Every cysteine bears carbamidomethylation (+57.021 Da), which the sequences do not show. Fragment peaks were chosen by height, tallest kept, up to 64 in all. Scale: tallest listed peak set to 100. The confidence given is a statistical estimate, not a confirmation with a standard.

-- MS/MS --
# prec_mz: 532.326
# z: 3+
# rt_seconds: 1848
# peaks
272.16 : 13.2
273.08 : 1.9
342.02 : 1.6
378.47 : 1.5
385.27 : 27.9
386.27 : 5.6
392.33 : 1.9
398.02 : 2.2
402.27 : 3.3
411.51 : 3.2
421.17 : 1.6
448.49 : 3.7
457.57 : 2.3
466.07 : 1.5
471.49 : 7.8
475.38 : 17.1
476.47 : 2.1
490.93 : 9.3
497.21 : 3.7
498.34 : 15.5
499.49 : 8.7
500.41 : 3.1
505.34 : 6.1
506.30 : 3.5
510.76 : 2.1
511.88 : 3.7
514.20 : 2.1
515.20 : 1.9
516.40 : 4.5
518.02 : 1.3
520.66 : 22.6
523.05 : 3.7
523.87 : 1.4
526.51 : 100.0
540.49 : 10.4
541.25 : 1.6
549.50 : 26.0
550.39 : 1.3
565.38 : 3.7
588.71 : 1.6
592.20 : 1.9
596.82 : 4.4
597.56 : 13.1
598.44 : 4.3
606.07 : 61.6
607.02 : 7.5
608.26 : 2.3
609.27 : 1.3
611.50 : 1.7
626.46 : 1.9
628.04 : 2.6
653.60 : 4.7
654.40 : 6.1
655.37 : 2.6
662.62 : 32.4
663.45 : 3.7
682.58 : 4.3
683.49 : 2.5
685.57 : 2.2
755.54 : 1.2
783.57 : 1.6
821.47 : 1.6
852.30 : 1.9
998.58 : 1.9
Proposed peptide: RILDIATGTGVLIPR (confidence 0.99)
Molecular formula: C71H127N21O20
Monoisotopic mass: 1593.9566 Da
Explained intensity: 66%
Precursor neutral mass: 1593.956 Da
Order taken from the database: R1-A6, T7-G8, V11-L12, P14-R15
Ions assigned: y2 (272.16), y3 (385.27), y3 M+1 (386.27), b9^2 (471.49), b10-H2O^2 (490.93), y4 or b4 (498.34), prec-H2O^3 (526.51), b11-H2O^2 or y11-H2O^2 (540.49), y11^2 or b11^2 (549.50), y5 or b12-NH3^2 (597.56), b12^2 (606.07), b13^2 (662.62), b6 (682.58), b6 M+1 (683.49), y7 (755.54), b10 (998.58)

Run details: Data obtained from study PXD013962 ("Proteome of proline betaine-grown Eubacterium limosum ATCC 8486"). The sample derives from Eubacterium limosum. Experimental condition: strain: ATCC 8486; material: cells; medium: defined medium with 50 mM proline betaine; treatment: growth substrate proline betaine. Enzymatic digestion was performed using trypsin. Analysis was carried out on Orbitrap Fusion. MS2 resolution: low (0.5 m/z tolerance).